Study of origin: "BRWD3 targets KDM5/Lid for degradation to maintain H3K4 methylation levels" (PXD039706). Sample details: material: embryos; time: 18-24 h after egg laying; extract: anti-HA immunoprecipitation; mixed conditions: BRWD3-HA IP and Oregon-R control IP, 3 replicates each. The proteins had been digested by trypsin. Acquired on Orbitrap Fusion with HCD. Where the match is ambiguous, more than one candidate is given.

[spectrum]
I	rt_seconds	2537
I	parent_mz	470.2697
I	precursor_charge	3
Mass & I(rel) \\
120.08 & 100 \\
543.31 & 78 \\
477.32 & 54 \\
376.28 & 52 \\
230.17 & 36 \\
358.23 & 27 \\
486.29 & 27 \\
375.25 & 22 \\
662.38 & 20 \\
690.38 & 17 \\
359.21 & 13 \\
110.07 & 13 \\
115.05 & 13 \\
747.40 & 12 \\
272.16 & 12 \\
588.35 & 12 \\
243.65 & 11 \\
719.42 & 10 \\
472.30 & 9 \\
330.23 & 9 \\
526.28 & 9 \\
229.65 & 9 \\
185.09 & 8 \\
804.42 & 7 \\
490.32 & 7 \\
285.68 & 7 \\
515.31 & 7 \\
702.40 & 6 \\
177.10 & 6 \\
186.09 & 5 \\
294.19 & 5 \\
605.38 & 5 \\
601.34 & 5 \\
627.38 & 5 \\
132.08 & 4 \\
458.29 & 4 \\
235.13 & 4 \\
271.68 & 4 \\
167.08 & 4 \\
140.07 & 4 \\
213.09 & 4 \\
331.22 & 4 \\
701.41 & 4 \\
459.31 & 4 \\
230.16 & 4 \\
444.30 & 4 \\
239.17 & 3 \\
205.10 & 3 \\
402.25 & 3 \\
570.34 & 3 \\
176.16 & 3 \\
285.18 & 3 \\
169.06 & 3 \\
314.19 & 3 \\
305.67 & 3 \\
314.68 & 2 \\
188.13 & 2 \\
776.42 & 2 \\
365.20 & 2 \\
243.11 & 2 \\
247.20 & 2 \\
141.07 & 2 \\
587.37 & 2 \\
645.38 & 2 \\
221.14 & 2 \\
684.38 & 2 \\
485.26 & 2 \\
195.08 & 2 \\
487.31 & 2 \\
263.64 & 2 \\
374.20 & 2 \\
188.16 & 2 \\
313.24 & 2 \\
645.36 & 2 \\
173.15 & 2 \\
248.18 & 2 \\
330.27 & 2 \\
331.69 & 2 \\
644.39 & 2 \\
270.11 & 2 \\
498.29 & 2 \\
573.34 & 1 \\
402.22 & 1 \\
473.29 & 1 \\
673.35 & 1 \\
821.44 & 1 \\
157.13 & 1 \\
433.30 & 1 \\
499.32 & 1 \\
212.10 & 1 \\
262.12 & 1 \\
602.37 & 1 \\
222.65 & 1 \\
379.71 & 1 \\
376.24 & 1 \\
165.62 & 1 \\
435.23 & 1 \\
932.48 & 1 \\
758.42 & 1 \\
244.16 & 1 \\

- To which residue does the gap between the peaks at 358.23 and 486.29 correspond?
  gap=128.06; residue=glutamine (Q); residue mass=128.06

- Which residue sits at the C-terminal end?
  Lysine, written K.

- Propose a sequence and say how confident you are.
  [+229.1629]-QQGFGGQTK[+229.1629]
P(correct): 0.99

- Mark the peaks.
  - int(GG), 115.05
- F immonium, 120.08
- int(GF-CO), 177.10
- int(QG), 186.09
- int(GF), 205.10
- y(2)-H2O(2+), 230.16
- intact tag, 230.17
- y(2)(2+), 239.17
- int(GGQ), 243.11
- int(GFG), 262.12
- y(3)-H2O(2+), 294.19
- a(1), 330.23
- b(1), 358.23
- y(1), 376.28
- a(2), 458.29
- y(2)-H2O, 459.31
- y(2), 477.32
- b(2), 486.29
- a(3), 515.31
- b(3), 543.31
- y(3)-H2O, 587.37
- y(3)-NH3, 588.35
- y(3), 605.38
- y(4)-H2O, 644.39
- y(4)-NH3, 645.38
- a(4), 662.38
- b(4)-NH3, 673.35
- b(4), 690.38
- y(5)-H2O, 701.41
- y(5)-NH3, 702.40
- y(5), 719.42
- b(5), 747.40
- a(6), 776.42
- b(6), 804.42
- b(7), 932.48

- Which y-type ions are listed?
  y1, y2, y3 and y5.

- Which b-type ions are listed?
  b1, b2, b3, b4, b5, b6 and b7.